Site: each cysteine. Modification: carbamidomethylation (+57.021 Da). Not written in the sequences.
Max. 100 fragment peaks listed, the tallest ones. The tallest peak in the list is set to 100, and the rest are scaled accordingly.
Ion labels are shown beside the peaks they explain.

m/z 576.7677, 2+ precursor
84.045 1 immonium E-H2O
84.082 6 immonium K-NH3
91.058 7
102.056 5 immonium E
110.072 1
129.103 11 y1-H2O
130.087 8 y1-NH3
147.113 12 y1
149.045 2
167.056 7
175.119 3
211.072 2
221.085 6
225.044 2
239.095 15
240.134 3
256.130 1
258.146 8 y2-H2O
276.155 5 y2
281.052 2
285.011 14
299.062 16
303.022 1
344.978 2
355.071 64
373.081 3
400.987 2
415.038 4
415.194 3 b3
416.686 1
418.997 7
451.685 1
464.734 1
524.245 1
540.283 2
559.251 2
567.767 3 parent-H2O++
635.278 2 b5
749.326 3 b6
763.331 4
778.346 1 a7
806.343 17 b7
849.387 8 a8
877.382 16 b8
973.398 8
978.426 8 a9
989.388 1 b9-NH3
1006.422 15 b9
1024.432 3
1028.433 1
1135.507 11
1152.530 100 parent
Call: REEYGNGAEK, 99%
Modified residues: none | Chemical formula: C47H73N15O19 | Share of listed intensity explained: 54% | Cleavages seen: 6 of 9 | Measured neutral mass: 1151.521 Da | Order taken from the database: R1-E3, Y4-G5

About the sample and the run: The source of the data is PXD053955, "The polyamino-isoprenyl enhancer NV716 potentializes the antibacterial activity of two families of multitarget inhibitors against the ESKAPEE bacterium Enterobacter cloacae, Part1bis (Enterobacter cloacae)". The sample is from Enterobacter cloacae. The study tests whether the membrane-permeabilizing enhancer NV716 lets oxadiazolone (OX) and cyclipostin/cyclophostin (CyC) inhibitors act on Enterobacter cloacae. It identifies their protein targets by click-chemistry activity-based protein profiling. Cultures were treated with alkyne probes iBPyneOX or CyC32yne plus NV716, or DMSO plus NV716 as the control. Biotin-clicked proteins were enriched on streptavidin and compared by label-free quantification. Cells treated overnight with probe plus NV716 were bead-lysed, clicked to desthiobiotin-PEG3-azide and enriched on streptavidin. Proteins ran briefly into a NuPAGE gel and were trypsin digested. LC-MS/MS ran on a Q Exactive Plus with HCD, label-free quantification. Sample details: strain: ATCC 23355; material: cell lysate; extract: streptavidin enrichment of click-labelled proteins. Enzyme: trypsin. MS/MS acquired on Q Exactive Plus. Fragment peaks have been charge-reduced to 1+ wherever their charge could be determined.